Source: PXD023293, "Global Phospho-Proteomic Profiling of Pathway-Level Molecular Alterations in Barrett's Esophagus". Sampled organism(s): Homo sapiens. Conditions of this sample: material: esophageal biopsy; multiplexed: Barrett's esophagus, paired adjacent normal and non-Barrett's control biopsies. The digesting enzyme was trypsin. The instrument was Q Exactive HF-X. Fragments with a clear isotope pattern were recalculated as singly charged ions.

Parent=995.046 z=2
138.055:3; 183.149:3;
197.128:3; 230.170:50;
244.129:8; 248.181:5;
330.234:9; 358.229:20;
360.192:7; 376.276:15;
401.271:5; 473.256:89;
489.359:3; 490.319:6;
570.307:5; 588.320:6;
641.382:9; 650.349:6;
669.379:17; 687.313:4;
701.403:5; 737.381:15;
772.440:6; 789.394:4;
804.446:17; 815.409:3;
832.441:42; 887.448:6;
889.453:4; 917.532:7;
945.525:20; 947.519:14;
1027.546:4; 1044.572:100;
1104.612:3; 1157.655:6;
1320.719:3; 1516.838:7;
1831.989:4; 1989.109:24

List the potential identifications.
  [TMT6plex]-QDPVYIPPISC[Carbamidomethyl]NK[TMT6plex] | 99%

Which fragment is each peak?
y(7)	1044.57
b(2)	473.26
cleaved tag	230.17
b(5)	832.44
b(6)	945.53
b(1)	358.23
a(5)	804.45
b(4)	669.38
y(1)	376.28
y(4)	737.38
y(6)	947.52
a(4)	641.38
a(1)	330.23
a(6)	917.53
y(11)	1516.84
int. PVY	360.19
y(3)	650.35
y(8)	1157.66
y(2)	490.32
b(3)	570.31
y(7)-NH3	1027.55
int. PV	197.13
y(9)	1320.72
b(5)-NH3	815.41

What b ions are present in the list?
b1, b2, b3, b4, b5 and b6.

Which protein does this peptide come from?
Plakophilin-1 (PKP1, Q13835), residues 210 to 222.

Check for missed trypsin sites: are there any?
None.